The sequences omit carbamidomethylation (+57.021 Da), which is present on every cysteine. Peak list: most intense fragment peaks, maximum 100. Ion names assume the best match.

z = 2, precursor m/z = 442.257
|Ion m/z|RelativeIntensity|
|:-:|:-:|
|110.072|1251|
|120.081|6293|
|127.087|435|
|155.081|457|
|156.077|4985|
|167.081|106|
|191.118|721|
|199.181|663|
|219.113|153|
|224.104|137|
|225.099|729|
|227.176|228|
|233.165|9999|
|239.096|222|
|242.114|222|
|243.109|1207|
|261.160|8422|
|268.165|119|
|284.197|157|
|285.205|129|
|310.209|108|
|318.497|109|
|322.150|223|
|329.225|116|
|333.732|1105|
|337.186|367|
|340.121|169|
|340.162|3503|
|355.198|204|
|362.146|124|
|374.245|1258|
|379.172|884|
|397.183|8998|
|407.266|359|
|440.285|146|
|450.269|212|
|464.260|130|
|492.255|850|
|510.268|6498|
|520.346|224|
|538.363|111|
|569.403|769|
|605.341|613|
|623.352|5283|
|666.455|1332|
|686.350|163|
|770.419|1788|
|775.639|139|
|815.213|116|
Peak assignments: 156.08: y(1) +H | 243.11: y(2) +S | 340.16: y(3) +P | 397.18: y(4) +G | 510.27: y(5) +L | 623.35: y(6) +I | 770.42: y(7) +F | 261.16: b(2) +IF | 374.25: b(3) +I | 225.10: y(2)-H2O | 322.15: y(3)-H2O | 379.17: y(4)-H2O | 492.26: y(5)-H2O | 605.34: y(6)-H2O | 233.17: a(2) | 127.09: int GP-CO | 155.08: int GP | 199.18: int IL-CO | 224.10: int GPS-H2O | 227.18: int IL | 242.11: int GPS | 268.17: int LGP | 284.20: int ILG | 355.20: int LGPS | 110.07: imm. H | 120.08: imm. F
Putative IDs:
- IFILGPSH | 0.99
Mods: none; Bonds covered: 7 of 7; Protein match: Protein MEMO1 (MEMO1, Q9Y316); Position in protein: 74-81; Taxon: Homo sapiens

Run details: Taxonomy: Homo sapiens. Method used for fragmentation: HCD.